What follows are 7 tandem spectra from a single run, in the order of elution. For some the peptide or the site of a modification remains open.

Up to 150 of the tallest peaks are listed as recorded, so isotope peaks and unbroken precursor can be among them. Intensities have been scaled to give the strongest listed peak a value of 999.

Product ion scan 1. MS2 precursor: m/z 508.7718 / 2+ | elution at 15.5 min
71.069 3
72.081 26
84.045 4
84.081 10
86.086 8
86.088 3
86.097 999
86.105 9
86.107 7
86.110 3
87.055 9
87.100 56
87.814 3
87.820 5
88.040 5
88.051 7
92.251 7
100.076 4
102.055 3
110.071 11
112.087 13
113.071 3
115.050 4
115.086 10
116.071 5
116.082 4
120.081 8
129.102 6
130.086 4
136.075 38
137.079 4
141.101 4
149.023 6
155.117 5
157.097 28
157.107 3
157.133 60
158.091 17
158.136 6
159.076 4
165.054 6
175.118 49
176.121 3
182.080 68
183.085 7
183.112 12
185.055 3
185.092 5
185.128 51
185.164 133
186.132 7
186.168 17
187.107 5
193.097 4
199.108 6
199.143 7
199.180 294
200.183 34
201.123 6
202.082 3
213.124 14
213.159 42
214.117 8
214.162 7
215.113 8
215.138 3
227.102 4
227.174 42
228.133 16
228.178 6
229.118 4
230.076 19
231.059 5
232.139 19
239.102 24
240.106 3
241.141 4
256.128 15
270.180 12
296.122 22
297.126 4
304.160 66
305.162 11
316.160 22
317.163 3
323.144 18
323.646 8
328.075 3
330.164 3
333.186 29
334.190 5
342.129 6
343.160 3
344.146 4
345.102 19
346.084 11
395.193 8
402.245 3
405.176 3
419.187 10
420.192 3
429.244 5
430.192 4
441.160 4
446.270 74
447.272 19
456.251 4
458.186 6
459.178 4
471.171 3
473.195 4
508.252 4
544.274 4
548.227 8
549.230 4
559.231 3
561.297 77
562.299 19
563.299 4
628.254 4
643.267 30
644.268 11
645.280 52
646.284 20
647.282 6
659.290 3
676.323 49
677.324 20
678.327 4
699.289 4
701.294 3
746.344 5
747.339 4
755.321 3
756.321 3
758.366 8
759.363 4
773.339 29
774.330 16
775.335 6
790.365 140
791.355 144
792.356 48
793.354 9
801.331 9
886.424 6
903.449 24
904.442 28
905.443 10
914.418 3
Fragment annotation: 175.118 -> y1; 232.139 -> y2; 333.186 -> y3; 446.270 -> y4; 561.297 -> y5; 676.323 -> y6; 790.365 -> y7; 903.449 -> y8; 227.174 -> b2; 157.107 -> y1-H2O; 158.091 -> y1-NH3; 215.113 -> y2-NH3; 316.160 -> y3-NH3; 429.244 -> y4-NH3; 544.274 -> y5-NH3; 773.339 -> y7-NH3; 886.424 -> y8-NH3; 199.180 -> a2; 159.076 -> internal TG; 201.123 -> internal DI-CO; 202.082 -> internal ND-CO; 215.138 -> internal IT; 228.133 -> internal IN; 229.118 -> internal DI; 230.076 -> internal ND; 231.059 -> internal DD; 330.164 -> internal DIT; 343.160 -> internal IND; 344.146 -> internal DDI; 345.102 -> internal NDD; 458.186 -> internal INDD; 86.097 -> imm(L/I); 87.055 -> imm(N); 88.040 -> imm(D); 112.087 -> imm(R-NH3); 176.121 -> y1 iso1; 200.183 -> a2 iso1; 228.178 -> b2 iso1; 317.163 -> y3-NH3 iso1; 334.190 -> y3 iso1; 447.272 -> y4 iso1; 562.299 -> y5 iso1; 563.299 -> y5 iso2; 677.324 -> y6 iso1; 678.327 -> y6 iso2
Proposed sequence: IINDDITGR (confident, 99%)
Molecular formula: C42H73N13O16 | Neutral mass: 1015.529 Da | Peptide ends: one end was not made by the enzyme | Stretches of unproven order: none

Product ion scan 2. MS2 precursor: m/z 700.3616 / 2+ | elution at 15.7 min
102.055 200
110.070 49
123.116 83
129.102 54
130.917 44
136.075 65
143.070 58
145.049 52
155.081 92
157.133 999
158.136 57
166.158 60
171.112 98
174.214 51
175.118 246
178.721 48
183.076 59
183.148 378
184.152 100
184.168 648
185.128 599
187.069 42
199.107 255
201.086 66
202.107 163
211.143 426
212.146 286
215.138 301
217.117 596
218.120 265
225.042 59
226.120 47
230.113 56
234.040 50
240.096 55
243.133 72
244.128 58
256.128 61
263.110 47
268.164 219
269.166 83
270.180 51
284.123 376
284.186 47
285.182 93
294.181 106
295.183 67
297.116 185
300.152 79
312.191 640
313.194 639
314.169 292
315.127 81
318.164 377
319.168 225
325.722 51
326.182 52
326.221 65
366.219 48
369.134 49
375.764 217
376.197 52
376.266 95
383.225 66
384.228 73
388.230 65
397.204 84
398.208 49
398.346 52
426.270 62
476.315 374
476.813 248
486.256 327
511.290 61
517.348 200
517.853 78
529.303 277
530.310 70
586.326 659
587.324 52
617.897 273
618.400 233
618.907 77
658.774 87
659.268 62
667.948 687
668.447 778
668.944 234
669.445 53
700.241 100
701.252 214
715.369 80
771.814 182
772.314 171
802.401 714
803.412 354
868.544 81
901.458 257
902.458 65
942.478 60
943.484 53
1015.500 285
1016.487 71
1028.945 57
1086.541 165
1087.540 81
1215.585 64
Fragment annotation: 175.118 -> y1; 388.230 -> y3; 586.326 -> y5; 715.369 -> y6; 802.401 -> y7; 901.458 -> y8; 1015.500 -> y9; 1086.541 -> y10; 1215.585 -> y11; 185.128 -> b2; 314.169 -> b3; 157.133 -> a2; 297.116 -> internal EAN-H2O; 315.127 -> internal EAN; 102.055 -> imm(E); 158.136 -> a2 iso1; 587.324 -> y5 iso1; 902.458 -> y8 iso1; 1087.540 -> y10 iso1
Proposed sequence: ALEANVSEPTVNR (confident, 99%)
Molecular formula: C58H98N18O22 | Neutral mass: 1398.709 Da | Peptide ends: one end was not made by the enzyme | Stretches of unproven order: A1-L2, P9-T10, V11-N12

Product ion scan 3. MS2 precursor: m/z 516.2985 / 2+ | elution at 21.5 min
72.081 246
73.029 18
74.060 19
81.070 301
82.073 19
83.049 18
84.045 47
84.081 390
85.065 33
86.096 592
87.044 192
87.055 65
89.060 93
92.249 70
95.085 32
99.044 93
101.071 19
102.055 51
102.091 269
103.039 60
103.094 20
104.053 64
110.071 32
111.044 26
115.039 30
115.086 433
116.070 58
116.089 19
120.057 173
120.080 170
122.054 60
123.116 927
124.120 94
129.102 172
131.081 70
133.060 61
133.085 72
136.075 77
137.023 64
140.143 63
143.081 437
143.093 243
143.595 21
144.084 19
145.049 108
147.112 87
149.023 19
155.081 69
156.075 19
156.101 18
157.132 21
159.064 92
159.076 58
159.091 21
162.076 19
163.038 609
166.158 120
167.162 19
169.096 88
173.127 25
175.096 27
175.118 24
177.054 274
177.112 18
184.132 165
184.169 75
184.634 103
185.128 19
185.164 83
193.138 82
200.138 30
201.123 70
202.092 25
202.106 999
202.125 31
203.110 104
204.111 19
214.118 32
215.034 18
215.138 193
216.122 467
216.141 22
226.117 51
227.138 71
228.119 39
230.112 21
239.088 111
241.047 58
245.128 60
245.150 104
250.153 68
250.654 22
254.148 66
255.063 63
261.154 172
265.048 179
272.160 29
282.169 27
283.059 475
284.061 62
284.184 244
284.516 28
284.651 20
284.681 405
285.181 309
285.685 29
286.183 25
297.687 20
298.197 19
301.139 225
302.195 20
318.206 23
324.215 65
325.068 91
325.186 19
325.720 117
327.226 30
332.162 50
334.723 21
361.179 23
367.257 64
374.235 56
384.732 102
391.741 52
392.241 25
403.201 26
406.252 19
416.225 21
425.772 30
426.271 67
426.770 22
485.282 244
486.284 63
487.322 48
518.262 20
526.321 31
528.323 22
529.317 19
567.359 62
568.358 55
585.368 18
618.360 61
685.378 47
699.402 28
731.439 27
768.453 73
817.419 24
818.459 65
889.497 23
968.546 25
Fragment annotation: 147.112 -> y1; 261.154 -> y2; 374.235 -> y3; 487.322 -> y4; 618.360 -> y5; 731.439 -> y6; 143.081 -> b2; 214.118 -> b3; 129.102 -> y1-H2O; 115.086 -> a2; 84.081 -> imm(K-NH3); 86.096 -> imm(L/I); 87.055 -> imm(N); 104.053 -> imm(M); 116.089 -> a2 iso1; 144.084 -> b2 iso1
Proposed sequence: AAASLMLLNK (probable, 90%)
Molecular formula: C45H82N12O13S | Neutral mass: 1030.582 Da | Peptide ends: one end was not made by the enzyme | Stretches of unproven order: none

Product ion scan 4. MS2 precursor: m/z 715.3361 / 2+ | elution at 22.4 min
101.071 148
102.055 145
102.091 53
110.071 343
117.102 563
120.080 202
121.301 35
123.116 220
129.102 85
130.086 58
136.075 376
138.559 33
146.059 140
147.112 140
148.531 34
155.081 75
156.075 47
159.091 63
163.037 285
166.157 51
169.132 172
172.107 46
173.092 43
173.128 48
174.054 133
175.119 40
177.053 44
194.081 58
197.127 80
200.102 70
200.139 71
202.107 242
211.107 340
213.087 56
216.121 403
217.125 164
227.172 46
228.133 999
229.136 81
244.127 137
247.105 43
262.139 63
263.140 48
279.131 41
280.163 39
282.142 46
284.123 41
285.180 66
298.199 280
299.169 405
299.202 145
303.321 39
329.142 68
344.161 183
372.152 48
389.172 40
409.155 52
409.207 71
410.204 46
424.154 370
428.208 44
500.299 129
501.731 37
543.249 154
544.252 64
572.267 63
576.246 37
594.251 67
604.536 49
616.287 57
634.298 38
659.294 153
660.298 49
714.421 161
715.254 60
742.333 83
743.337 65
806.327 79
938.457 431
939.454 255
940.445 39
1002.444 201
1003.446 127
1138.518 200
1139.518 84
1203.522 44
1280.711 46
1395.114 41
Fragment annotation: 147.112 -> y1; 262.139 -> y2; 409.207 -> y3; 572.267 -> y4; 659.294 -> y5; 806.327 -> y6; 1002.444 -> y8; 501.731 -> y8(2+); 228.133 -> b2; 299.169 -> b3; 428.208 -> b4; 129.102 -> y1-H2O; 130.086 -> y1-NH3; 244.127 -> y2-H2O; 742.333 -> y6-CH4SO; 938.457 -> y8-CH4SO; 211.107 -> b2-NH3; 282.142 -> b3-NH3; 410.204 -> b4-H2O; 200.139 -> a2; 329.142 -> internal QAE; 344.161 -> internal PVM[Oxidation]; 594.251 -> internal PVM[Oxidation]SY; 101.071 -> imm(Q); 102.055 -> imm(E); 120.080 -> imm(F); 136.075 -> imm(Y); 229.136 -> b2 iso1; 660.298 -> y5 iso1; 743.337 -> y6-CH4SO iso1; 939.454 -> y8-CH4SO iso1; 1003.446 -> y8 iso1
Proposed sequence: VQAEPVM[Oxidation]SYFDK (confident, 99%)
Molecular formula: C64H96N14O21S | Neutral mass: 1428.658 Da | Peptide ends: one end was not made by the enzyme | Stretches of unproven order: V1-Q2, P5-V6

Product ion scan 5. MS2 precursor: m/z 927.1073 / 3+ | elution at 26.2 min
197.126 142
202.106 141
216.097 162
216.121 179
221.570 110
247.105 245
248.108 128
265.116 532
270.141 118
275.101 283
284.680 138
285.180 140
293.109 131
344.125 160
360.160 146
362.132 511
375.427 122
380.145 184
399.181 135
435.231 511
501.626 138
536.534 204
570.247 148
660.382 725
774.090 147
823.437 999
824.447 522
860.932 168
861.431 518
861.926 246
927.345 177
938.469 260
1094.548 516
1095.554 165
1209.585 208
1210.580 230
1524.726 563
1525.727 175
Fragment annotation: 435.231 -> y3; 660.382 -> y5; 823.437 -> y6; 938.469 -> y7; 1094.548 -> y9; 1209.585 -> y10; 1524.726 -> y13; 860.932 -> y15(2+); 293.109 -> b2; 380.145 -> b3; 275.101 -> b2-H2O; 362.132 -> b3-H2O; 265.116 -> a2; 197.126 -> internal PV; 216.097 -> internal SQ; 824.447 -> y6 iso1; 1095.554 -> y9 iso1; 1210.580 -> y10 iso1; 1525.727 -> y13 iso1
Proposed sequence: EYSLSQYTSPVSDLDGVDYPKPYR (probable, 90%)
Molecular formula: C125H183N29O43 | Neutral mass: 2778.300 Da | Peptide ends: one end was not made by the enzyme | Stretches of unproven order: E1-Y2, L4-S9, P10-V11, S12-L14, G16-V17, P20-K21, P22-R24

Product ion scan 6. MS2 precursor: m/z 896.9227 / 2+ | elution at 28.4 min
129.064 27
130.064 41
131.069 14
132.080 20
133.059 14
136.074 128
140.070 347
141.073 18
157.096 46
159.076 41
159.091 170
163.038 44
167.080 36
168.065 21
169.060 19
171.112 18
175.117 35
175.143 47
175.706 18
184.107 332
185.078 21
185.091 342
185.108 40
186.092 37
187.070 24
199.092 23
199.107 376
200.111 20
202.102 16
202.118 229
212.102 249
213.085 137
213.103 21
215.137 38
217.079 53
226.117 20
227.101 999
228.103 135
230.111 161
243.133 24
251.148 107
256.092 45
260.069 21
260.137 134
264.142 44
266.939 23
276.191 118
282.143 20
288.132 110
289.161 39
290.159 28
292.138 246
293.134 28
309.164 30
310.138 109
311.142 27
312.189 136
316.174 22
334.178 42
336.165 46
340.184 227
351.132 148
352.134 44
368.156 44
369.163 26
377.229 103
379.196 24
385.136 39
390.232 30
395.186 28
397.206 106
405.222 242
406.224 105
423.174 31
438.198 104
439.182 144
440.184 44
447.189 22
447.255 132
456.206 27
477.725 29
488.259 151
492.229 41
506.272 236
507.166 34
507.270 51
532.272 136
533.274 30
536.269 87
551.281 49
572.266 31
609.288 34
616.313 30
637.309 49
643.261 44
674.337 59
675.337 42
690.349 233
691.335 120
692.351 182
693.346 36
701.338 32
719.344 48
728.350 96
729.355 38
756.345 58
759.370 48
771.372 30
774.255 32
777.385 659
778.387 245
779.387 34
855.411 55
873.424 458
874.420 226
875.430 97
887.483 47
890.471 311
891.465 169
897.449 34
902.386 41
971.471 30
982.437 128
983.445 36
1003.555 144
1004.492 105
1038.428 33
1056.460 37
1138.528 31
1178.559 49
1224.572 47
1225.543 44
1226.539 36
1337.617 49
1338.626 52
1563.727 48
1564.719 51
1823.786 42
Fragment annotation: 368.156 -> y2; 719.344 -> y5; 873.424 -> y7; 1224.572 -> y10; 1337.617 -> y11; 1563.727 -> y13; 230.111 -> b2; 456.206 -> b4; 701.338 -> y5-H2O; 855.411 -> y7-H2O; 212.102 -> b2-H2O; 213.085 -> b2-NH3; 310.138 -> b3-NH3; 438.198 -> b4-H2O; 439.182 -> b4-NH3; 551.281 -> b5-H2O; 609.288 -> b6-NH3; 771.372 -> b7-H2O; 902.386 -> b8-H2O; 1056.460 -> b10-H2O; 202.118 -> a2; 292.138 -> internal PGH; 340.184 -> internal PEI; 397.206 -> internal PEIG; 405.222 -> internal PGHL; 506.272 -> internal PGHLT; 692.351 -> internal PGHLTW; 136.074 -> imm(Y); 159.091 -> imm(W); 213.103 -> b2-H2O iso1; 311.142 -> b3-NH3 iso1; 406.224 -> internal PGHL iso1; 440.184 -> b4-NH3 iso1; 874.420 -> y7 iso1; 875.430 -> y7 iso2; 1338.626 -> y11 iso1; 1564.719 -> y13 iso1
Proposed sequence: QTPEIGYMPGHLTWY (probable, 90%)
Molecular formula: C84H117N19O23S | Neutral mass: 1791.831 Da | Peptide ends: one end was not made by the enzyme | Stretches of unproven order: Q1-T2, P3-E4, G6-M8, P9-G10, H11-T13, W14-Y15

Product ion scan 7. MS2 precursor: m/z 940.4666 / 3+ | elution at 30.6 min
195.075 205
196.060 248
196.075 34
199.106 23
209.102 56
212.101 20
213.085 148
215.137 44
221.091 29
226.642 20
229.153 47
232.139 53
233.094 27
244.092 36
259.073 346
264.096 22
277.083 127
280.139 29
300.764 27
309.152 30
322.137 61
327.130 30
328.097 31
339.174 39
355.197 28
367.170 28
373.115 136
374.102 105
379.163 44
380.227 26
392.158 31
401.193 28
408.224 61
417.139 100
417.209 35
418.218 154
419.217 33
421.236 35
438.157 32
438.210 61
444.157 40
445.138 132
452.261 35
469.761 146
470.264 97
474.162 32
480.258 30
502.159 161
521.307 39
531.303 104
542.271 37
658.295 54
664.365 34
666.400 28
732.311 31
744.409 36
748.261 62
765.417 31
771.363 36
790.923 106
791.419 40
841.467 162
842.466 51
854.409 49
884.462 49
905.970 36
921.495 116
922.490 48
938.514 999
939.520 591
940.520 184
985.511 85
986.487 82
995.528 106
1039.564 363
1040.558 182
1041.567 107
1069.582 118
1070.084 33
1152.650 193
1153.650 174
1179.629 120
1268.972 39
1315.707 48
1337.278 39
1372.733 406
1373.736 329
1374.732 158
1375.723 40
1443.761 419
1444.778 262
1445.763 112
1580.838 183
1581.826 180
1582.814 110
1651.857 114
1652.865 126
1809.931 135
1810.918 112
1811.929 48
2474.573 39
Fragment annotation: 232.139 -> y2; 418.218 -> y3; 531.303 -> y4; 744.409 -> y6; 841.467 -> y7; 421.236 -> y7(2+); 938.514 -> y8; 469.761 -> y8(2+); 1039.564 -> y9; 1152.650 -> y10; 1315.707 -> y11; 1372.733 -> y12; 1443.761 -> y13; 1580.838 -> y14; 790.923 -> y14(2+); 1651.857 -> y15; 1809.931 -> y17; 277.083 -> b2; 401.193 -> y3-NH3; 921.495 -> y8-NH3; 213.085 -> b2-CH4SO; 259.073 -> b2-H2O; 374.102 -> b3-H2O; 445.138 -> b4-H2O; 502.159 -> b5-H2O; 199.106 -> internal TP; 209.102 -> internal AH; 212.101 -> internal PN; 215.137 -> internal TL; 221.091 -> internal GY; 244.092 -> internal N[Deamidated]AG; 280.139 -> internal AAH; 309.152 -> internal PPN; 322.137 -> internal GYT; 367.170 -> internal SAAH; 408.224 -> internal PPNV; 521.307 -> internal PPNVI; 470.264 -> y8(2+) iso1; 791.419 -> y14(2+) iso1; 842.466 -> y7 iso1; 939.520 -> y8 iso1; 940.520 -> y8 iso2; 1040.558 -> y9 iso1; 1041.567 -> y9 iso2; 1153.650 -> y10 iso1; 1373.736 -> y12 iso1; 1374.732 -> y12 iso2; 1652.865 -> y15 iso1
Proposed sequence: EM[Oxidation]N[Deamidated]AGYTLISAAHAGYLTPPNVIWGR (likely, 80%) / EM[Oxidation]NAGYTLISAAHAGYLTPPNVIWGR with an M+1 precursor (unlikely, 10%)
Neutral mass: 2818.378 Da

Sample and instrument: The digesting enzyme was trypsin. Ion dissociation was performed by HCD.